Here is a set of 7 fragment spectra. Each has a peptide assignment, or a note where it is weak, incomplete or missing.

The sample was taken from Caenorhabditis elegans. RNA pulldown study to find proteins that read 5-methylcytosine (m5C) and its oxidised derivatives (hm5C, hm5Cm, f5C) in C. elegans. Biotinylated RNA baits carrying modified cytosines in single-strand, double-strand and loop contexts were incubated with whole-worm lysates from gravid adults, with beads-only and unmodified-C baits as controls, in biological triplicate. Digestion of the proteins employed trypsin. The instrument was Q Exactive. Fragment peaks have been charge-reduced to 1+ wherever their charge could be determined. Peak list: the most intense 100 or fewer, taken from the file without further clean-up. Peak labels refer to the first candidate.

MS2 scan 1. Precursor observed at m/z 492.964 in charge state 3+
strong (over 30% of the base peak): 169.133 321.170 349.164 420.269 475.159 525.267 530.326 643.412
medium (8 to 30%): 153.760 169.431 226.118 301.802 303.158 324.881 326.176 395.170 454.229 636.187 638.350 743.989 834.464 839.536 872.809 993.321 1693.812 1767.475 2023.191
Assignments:
- 530.326: y5
- 643.412: y6 +L
- 839.536: y8 +PV
- 420.269: y8^2
- 226.118: b2 +PQ
- 454.229: b4 +LD
- 525.267: b5 +A
- 638.350: b6 +I
- 834.464: b8 +PV
Plausible peptides: {"PQLDAIPVLVLGNK": 0.90}

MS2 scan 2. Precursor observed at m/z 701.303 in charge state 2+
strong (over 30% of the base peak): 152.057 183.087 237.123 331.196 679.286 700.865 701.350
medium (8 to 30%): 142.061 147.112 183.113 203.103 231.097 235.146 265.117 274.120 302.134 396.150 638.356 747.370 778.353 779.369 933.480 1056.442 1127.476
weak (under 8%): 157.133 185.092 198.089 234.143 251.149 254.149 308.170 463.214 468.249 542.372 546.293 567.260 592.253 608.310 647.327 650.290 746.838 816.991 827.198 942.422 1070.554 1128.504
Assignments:
- 147.112: y1 +K
- 463.214: y4 +NSD
- 592.253: y5 +E
- 679.286: y6 +S
- 778.353: y7 +V
- 1056.442: y9 +DY
- 1127.476: y10 +A
- 274.120: b2 +LC[Carbamidomethyl]
Plausible peptides: {"LC[Carbamidomethyl]ADYVSENSDK selected as M+1": 0.99}

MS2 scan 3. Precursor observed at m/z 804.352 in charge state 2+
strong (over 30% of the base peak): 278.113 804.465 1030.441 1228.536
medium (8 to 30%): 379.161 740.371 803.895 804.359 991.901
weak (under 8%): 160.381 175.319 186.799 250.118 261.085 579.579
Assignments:
- 1030.441: y10
- 1228.536: y12 +PT
- 278.113: b2 +NY
- 379.161: b3 +T
- 261.085: b2-NH3
- 250.118: a2
Plausible peptides: {"NYTPTPPSSDDEGAR selected as M+1": 0.60}

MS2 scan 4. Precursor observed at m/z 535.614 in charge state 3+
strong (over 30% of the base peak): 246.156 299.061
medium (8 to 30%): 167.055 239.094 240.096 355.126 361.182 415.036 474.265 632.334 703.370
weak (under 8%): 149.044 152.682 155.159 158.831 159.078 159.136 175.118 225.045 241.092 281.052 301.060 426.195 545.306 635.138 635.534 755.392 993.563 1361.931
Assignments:
- 175.118: y1 +R
- 246.156: y2 +A
- 361.182: y3 +N[Deamidated]
- 474.265: y4 +L
- 545.306: y5 +A
- 632.334: y6 +S
- 703.370: y7 +A
- 755.392: b7
- 355.126: b3-H2O
Plausible peptides: {"EQDVVIAFASALN[Deamidated]AR": 0.99}

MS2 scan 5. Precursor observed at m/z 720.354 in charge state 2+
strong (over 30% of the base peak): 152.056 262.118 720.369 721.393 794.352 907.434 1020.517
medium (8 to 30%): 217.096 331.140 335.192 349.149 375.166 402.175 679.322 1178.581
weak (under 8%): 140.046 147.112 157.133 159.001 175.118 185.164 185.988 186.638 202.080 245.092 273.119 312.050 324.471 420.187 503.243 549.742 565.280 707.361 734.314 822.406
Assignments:
- 147.112: y1 +K
- 335.192: y3 +TS
- 565.280: y5 +TE
- 679.322: y6 +N
- 794.352: y7 +N[Deamidated]
- 907.434: y8 +L
- 1020.517: y9 +I
- 1178.581: y11 +SA
- 262.118: b2 +FN
- 349.149: b3 +S
- 420.187: b4 +A
- 245.092: b2-NH3
- 331.140: b3-H2O
- 402.175: b4-H2O
- 202.080: internal NS
- 273.119: internal NSA
Plausible peptides: {"FNSAILN[Deamidated]NTETSK": 0.95}

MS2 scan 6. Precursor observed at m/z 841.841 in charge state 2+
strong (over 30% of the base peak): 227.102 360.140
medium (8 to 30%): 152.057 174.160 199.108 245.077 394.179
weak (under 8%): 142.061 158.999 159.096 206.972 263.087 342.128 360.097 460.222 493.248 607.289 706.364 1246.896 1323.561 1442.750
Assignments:
- 263.087: y2 +ED
- 360.140: y3 +P
- 394.179: b3 +FVM[Oxidation]
- 493.248: b4 +V
- 607.289: b5 +N
- 706.364: b6 +V
- 1323.561: b11
- 245.077: y2-H2O
- 342.128: y3-H2O
- 199.108: internal EP-CO
- 227.102: internal EP
- 460.222: internal VM[Oxidation]VN
Plausible peptides: {"FVM[Oxidation]VNVEDDEEPED": 0.90}

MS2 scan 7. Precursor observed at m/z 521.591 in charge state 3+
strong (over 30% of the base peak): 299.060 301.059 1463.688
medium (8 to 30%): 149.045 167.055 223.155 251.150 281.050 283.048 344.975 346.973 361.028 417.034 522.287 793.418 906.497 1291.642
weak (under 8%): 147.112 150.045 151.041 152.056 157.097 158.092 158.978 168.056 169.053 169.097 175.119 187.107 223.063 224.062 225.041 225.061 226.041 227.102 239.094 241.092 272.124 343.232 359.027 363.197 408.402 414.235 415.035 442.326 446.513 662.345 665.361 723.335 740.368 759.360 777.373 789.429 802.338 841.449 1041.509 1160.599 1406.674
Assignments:
- 175.119: y1 +R
- 363.197: y3 +TS
- 662.345: y6 +ALD
- 777.373: y7 +N[Deamidated]
- 1160.599: y10 +INR
- 1291.642: y11 +M
- 1406.674: y12 +D
- 1463.688: y13 +G
- 157.097: b2 +VG
- 272.124: b3 +D
- 158.092: y1-NH3
- 759.360: y7-H2O
- 723.335: y13-H2O^2
Plausible peptides: {"VGDMINRN[Deamidated]ALDTSR": 0.95}